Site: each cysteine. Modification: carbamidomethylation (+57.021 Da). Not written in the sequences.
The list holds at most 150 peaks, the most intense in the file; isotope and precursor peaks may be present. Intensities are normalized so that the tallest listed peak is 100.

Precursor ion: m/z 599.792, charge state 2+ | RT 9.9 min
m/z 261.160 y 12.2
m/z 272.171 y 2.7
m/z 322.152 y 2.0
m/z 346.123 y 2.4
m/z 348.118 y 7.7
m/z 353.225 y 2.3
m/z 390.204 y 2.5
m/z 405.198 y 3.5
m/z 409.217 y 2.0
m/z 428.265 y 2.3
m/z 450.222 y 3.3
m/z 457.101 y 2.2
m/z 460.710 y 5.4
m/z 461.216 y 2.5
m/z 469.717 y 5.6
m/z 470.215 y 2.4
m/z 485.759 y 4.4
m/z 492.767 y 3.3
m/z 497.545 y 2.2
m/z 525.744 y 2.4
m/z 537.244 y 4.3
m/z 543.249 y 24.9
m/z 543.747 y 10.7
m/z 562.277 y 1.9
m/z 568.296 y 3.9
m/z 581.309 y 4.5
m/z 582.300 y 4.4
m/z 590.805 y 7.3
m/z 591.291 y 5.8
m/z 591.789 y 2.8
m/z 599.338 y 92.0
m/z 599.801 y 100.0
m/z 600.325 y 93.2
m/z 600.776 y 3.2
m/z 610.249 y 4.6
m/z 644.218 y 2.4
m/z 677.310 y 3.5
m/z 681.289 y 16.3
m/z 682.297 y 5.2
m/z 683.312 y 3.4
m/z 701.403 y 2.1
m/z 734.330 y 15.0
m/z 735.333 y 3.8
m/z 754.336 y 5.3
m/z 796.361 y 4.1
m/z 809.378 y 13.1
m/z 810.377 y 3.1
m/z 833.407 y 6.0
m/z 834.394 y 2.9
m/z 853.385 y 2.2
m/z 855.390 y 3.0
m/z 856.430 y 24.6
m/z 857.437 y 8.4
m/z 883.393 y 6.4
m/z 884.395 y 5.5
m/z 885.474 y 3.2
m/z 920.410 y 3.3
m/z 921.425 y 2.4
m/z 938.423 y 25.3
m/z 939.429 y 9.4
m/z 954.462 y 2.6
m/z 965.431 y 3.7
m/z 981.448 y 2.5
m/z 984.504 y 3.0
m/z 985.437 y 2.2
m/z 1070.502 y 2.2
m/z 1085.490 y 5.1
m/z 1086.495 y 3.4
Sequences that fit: {"IFEKACSESK": "almost certain, 99%"}
Formula: C51H83N13O18S
Calculated mass: 1197.5700 Da
Bond coverage: 7 of 9
Precursor neutral mass: 1197.569 Da
Fragment annotation:
938.423 → y_8
543.249 → y_9 2+
681.289 → y_6
809.378 → y_7
261.160 → b_2
543.747 → y_9 2+ 13C
939.429 → y_8 13C
469.717 → y_8 2+
460.710 → y_8-H2O 2+
682.297 → y_6 13C
1085.490 → y_9
610.249 → y_5
965.431 → b_8
405.198 → y_7 2+
1086.495 → y_9 13C
920.410 → y_8-H2O
450.222 → y_4
810.377 → y_7 13C
390.204 → b_3
461.216 → y_8-H2O 2+ 13C
470.215 → y_8 2+ 13C

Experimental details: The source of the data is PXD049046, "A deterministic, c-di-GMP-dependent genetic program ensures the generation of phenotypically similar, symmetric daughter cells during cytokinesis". Species sampled: Myxococcus xanthus. Enzyme: trypsin. Mass spectrometer: Orbitrap Exploris 480. Fragmentation method: HCD.